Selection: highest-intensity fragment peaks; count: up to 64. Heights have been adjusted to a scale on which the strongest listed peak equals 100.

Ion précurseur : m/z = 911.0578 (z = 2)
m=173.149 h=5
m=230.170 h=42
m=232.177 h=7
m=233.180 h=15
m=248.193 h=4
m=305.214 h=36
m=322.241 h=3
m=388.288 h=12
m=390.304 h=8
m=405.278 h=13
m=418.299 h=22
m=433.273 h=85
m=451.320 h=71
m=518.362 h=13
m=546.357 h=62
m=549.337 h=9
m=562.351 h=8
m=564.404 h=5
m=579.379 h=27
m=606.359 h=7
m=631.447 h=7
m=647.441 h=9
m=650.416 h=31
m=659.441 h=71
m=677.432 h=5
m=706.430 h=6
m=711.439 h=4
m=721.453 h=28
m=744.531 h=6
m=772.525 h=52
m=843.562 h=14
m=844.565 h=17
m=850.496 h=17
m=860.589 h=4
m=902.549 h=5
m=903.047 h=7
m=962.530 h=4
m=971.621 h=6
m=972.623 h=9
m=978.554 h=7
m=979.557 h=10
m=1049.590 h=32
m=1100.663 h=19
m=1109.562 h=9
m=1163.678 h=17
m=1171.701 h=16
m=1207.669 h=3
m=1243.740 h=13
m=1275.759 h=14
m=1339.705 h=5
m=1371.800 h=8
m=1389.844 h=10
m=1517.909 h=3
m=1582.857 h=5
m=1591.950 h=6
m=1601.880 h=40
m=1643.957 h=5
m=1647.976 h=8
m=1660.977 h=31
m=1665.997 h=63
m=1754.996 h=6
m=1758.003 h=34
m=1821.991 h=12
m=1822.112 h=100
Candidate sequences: {"[TMTpro]-QILLAQEAAQK[TMTpro]": "99%"}
Formula: C69[13C]14H143N17[15N]4O23
Precursor error: -0.3 ppm
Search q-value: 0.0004
Protein match: Plectin isoform X1 (LOC103048428, A0A9F3QTW4)
Residues: 2035-2045
Measured neutral mass: 1820.101 Da
Order not fixed by the main ion series: none
Peak identities:
m=173.149 h=5 [none]
m=230.170 h=42 [none]
m=232.177 h=7 [none]
m=233.180 h=15 [none]
m=248.193 h=4 [none]
m=305.214 h=36 [intact tag]
m=322.241 h=3 [none]
m=388.288 h=12 [none]
m=390.304 h=8 [none]
m=405.278 h=13 [a1]
m=418.299 h=22 [none]
m=433.273 h=85 [b1]
m=451.320 h=71 [y1]
m=518.362 h=13 [a2]
m=546.357 h=62 [b2]
m=549.337 h=9 [none]
m=562.351 h=8 [y2-NH3]
m=564.404 h=5 [none]
m=579.379 h=27 [y2]
m=606.359 h=7 [none]
m=631.447 h=7 [a3]
m=647.441 h=9 [none]
m=650.416 h=31 [y3]
m=659.441 h=71 [b3]
m=677.432 h=5 [none]
m=706.430 h=6 [none]
m=711.439 h=4 [none]
m=721.453 h=28 [y4]
m=744.531 h=6 [a4]
m=772.525 h=52 [b4]
m=843.562 h=14 [b5]
m=844.565 h=17 [none]
m=850.496 h=17 [y5]
m=860.589 h=4 [none]
m=902.549 h=5 [prec-NH3^2]
m=903.047 h=7 [prec-NH3^2 isotope]
m=962.530 h=4 [none]
m=971.621 h=6 [b6]
m=972.623 h=9 [none]
m=978.554 h=7 [y6]
m=979.557 h=10 [none]
m=1049.590 h=32 [y7]
m=1100.663 h=19 [b7]
m=1109.562 h=9 [none]
m=1163.678 h=17 [none]
m=1171.701 h=16 [b8]
m=1207.669 h=3 [none]
m=1243.740 h=13 [none]
m=1275.759 h=14 [y9]
m=1339.705 h=5 [none]
m=1371.800 h=8 [none]
m=1389.844 h=10 [none]
m=1517.909 h=3 [none]
m=1582.857 h=5 [none]
m=1591.950 h=6 [none]
m=1601.880 h=40 [none]
m=1643.957 h=5 [none]
m=1647.976 h=8 [none]
m=1660.977 h=31 [none]
m=1665.997 h=63 [none]
m=1754.996 h=6 [none]
m=1758.003 h=34 [none]
m=1821.991 h=12 [none]
m=1822.112 h=100 [none]

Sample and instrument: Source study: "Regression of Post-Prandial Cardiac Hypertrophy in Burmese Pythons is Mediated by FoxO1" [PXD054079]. The biological material was derived from Python bivittatus. Protein cleavage by trypsin. Mass spectrometer: Q Exactive HF-X. The peak lists were processed by MaxQuant, which moves fragments of known charge to their 1+ m/z.